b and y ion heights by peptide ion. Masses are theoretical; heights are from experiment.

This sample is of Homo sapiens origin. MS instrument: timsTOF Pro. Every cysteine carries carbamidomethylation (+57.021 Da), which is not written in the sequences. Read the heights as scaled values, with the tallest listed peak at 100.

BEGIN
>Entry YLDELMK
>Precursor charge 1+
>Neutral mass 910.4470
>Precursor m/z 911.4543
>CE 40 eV
mz	relative abundance	Annotation
391.2374	100	y_3
392.1816	76	b_3
520.2800	45	y_4
521.2242	69	b_4
635.3069	56	y_5
765.3488	35	b_6
END

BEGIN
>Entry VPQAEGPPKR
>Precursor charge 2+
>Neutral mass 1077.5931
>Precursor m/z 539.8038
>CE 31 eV
mz	relative abundance	Annotation
325.1870	36	b_3
400.2667	42	y_3
497.3195	35	y_4
554.3409	34	y_5
683.3835	34	y_6
754.4206	42	y_7
882.4792	100	y_8
979.5320	19	y_9
END

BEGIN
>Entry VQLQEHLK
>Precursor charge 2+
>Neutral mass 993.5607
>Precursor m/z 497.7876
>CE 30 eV
mz	relative abundance	Annotation
397.2558	54	y_3
526.2984	100	y_4
598.3195	67	b_5
654.3569	68	y_5
735.3784	51	b_6
767.4410	70	y_6
895.4996	80	y_7
END

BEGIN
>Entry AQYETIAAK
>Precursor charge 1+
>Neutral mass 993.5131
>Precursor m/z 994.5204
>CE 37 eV
mz	relative abundance	Annotation
503.3188	100	y_5
593.2566	76	b_5
632.3614	22	y_6
706.3406	53	b_6
848.4149	95	b_8
END

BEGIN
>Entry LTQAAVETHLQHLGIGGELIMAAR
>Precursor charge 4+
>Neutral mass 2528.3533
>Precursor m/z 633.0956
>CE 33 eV
mz	relative abundance	Annotation
317.1932	47	y_3
414.2347	32	b_4
448.2337	100	y_4
485.2718	13	b_5
561.3177	49	y_5
665.3491	36	b_12^2+
674.4018	53	y_6
721.8912	31	b_13^2+
733.4008	33	y_14^2+
789.9429	36	y_15^2+
858.4724	47	y_16^2+
860.4658	26	y_8
917.4873	66	y_9
928.4867	44	b_18^2+
973.5175	34	y_18^2+
1030.5714	24	y_10
1087.5929	9	y_11
1094.0887	42	y_21^2+
1158.1180	28	y_22^2+
1192.6321	19	b_11
1200.6769	39	y_12
1465.7944	25	y_14
END

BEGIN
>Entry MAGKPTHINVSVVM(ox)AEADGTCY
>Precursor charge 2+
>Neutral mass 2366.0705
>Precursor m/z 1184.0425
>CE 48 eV
mz	relative abundance	Annotation
342.1118	100	y_2
615.2079	64	y_5
836.4447	62	b_8
886.3247	85	y_8
1033.3601	76	y_9
1235.6565	97	b_12
1531.6404	77	y_14
END

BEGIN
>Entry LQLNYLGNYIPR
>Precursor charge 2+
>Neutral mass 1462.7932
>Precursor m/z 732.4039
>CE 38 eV
mz	relative abundance	Annotation
242.1499	47	b_2
272.1717	38	y_2
355.2340	30	b_3
385.2558	65	y_3
469.2769	22	b_4
548.3191	35	y_4
632.3402	39	b_5
662.3621	48	y_5
719.3835	61	y_6
745.4243	51	b_6
802.4457	3	b_7
832.4676	100	y_7
916.4887	36	b_8
995.5309	63	y_8
1109.5739	44	y_9
1222.6578	37	y_10
END

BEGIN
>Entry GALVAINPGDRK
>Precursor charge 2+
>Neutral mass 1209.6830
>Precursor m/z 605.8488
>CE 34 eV
mz	relative abundance	Annotation
303.2139	68	y_2
418.2408	94	y_3
525.3395	68	b_6
572.3151	60	y_5
686.3580	100	y_6
799.4421	64	y_7
870.4792	26	y_8
969.5476	36	y_9
END